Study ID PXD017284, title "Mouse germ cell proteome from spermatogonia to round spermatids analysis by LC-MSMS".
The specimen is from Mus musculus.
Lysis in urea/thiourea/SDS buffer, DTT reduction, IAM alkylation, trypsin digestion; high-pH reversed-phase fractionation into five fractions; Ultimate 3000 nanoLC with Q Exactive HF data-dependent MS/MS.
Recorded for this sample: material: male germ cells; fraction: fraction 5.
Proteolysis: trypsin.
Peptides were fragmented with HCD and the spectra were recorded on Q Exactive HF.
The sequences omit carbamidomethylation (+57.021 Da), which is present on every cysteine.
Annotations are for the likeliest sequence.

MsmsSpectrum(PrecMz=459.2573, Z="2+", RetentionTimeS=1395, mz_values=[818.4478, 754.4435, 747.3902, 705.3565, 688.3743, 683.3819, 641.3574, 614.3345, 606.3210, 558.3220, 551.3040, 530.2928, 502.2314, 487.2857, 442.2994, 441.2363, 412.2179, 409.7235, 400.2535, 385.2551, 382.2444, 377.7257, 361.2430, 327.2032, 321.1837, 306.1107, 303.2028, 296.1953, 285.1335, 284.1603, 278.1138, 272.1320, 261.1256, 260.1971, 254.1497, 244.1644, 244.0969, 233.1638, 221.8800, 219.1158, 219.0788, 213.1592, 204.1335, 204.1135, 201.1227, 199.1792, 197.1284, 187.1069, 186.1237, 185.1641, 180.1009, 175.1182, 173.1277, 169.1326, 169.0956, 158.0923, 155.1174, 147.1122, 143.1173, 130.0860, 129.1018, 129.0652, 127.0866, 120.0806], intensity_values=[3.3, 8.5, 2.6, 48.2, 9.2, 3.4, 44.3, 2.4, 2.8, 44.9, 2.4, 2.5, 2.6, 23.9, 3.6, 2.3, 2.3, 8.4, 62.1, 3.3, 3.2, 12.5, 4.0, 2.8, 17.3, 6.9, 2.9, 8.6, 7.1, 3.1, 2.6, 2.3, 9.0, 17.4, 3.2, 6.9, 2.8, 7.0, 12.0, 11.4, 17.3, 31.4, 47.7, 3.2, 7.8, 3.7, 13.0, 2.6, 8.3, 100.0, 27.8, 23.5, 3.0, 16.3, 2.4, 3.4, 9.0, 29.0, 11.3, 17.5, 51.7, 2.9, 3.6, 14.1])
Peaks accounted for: 147.1122 (y1 +K); 204.1335 (y2 +G); 303.2028 (y3 +V); 400.2535 (y4 +P); 487.2857 (y5 +S); 558.3220 (y6 +A); 705.3565 (y7 +M[Oxidation]); 818.4478 (y8 +L); 409.7235 (y8++); 213.1592 (b2 +VL); 129.1018 (y1-H2O); 130.0860 (y1-NH3); 186.1237 (y2-H2O); 187.1069 (y2-NH3); 382.2444 (y4-H2O); 641.3574 (y7-CH4SO); 754.4435 (y8-CH4SO); 377.7257 (y8-CH4SO++); 296.1953 (b3-CH4SO); 185.1641 (a2); 169.1326 (int(PV-CO)); 197.1284 (int(PV)); 219.0788 (int(M[Oxidation]A)); 254.1497 (int(PVG)); 261.1256 (int(LM[Oxidation])); 284.1603 (int(SPV)); 306.1107 (int(M[Oxidation]AS))
Proposed peptide: VLM[Oxidation]ASPVGK
Probability correct: 99%
Modifications: oxidation on M3
Chemical formula: C40H72N10O12S
Theoretical neutral mass: 916.5052 Da
Cleavages seen: 8 of 8
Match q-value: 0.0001
Species: Mus musculus
Neutral mass: 916.500 Da